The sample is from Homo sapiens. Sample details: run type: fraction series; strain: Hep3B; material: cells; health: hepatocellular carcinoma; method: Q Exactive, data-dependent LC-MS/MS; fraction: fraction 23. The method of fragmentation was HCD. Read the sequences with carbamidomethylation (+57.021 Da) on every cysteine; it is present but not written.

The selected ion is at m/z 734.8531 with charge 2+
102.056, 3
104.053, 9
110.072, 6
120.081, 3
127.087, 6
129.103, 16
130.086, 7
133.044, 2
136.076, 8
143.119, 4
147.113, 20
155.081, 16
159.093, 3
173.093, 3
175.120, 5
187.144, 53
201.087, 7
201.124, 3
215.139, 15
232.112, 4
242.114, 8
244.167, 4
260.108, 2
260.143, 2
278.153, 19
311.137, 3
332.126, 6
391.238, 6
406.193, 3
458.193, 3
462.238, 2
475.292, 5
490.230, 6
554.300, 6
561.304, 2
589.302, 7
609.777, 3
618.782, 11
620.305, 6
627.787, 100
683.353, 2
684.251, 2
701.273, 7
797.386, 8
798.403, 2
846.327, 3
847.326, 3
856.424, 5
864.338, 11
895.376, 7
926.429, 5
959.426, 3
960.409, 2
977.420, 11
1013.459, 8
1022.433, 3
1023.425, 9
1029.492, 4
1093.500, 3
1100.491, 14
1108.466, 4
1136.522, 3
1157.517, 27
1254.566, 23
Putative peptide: TLPGSSENEYIMK (high)
Molecular formula: C63H101N15O23S
Precursor error: +0.1 ppm
Explained intensity: 69%
Cleavages seen: 10 of 12
Protein match: Exportin-2 (CSE1L, P55060)
Location: 562-574
Species: Homo sapiens
Measured neutral mass: 1467.692 Da
Order not shown by the fragments: T1-L2, N8-E9
What each peak is: 102.056 immonium E, 104.053 immonium M, 127.087 internal PG-28, 129.103 y(1)-18, 130.086 y(1)-17, 136.076 immonium Y, 147.113 y(1), 155.081 internal PG, 187.144 a(2), 215.139 b(2), 242.114 internal PGS, 260.143 y(2)-18, 278.153 y(2), 391.238 y(3), 554.300 y(4), 618.782 y(11)-18^2+, 627.787 y(11)^2+, 797.386 y(6), 926.429 y(7), 1013.459 y(8), 1100.491 y(9), 1157.517 y(10), 1254.566 y(11)